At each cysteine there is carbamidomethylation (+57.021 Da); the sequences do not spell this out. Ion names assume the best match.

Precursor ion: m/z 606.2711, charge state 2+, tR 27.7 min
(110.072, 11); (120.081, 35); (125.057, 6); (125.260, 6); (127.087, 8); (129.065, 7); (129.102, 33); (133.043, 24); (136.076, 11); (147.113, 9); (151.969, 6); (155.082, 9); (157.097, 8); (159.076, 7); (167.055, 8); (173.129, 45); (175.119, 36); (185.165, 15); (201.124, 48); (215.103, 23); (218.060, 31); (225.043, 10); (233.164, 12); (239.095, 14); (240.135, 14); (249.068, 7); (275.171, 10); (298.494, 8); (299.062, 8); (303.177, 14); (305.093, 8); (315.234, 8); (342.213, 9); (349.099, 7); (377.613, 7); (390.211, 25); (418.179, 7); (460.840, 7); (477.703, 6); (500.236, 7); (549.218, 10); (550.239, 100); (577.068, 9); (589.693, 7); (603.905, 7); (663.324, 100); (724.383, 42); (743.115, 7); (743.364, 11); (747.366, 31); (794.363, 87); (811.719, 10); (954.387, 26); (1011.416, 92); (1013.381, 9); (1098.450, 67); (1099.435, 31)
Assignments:
* 175.119 = y1+ +R
* 303.177 = y2+ +Q
* 390.211 = y3+ +S
* 550.239 = y4+ +C
* 663.324 = y5+ +L
* 794.363 = y6+ +M
* 954.387 = y7+ +C
* 477.703 = y7++
* 1011.416 = y8+ +G
* 1098.450 = y9+ +S
* 201.124 = b2+ +LS
* 418.179 = b4+ +GC
* 549.218 = b5+ +M
* 240.135 = b3-H2O+
* 173.129 = a2+
* 218.060 = GC internal
* 305.093 = SGC internal
* 349.099 = GCM internal
* 133.043 = C(cam) immonium
Best match: LSGCMLCSQR
Assignment confidence: 99%
Modifications: only the fixed ones | Formula: C46H82N16O16S3 | Precursor mass error: +1.6 ppm | Matched intensity: 61% | Cleavages seen: 9 of 9 | From protein: Xaa-Pro aminopeptidase 3 (XPNPEP3, Q9NQH7) | Precursor neutral mass: 1210.528 Da

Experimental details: Sample species: Homo sapiens. The sample: strain: HEK293T; medium: DMEM with 10% fetal calf serum and 2 mM glutamine; method: Q Exactive, HCD, label-free. Fragmentation | HCD.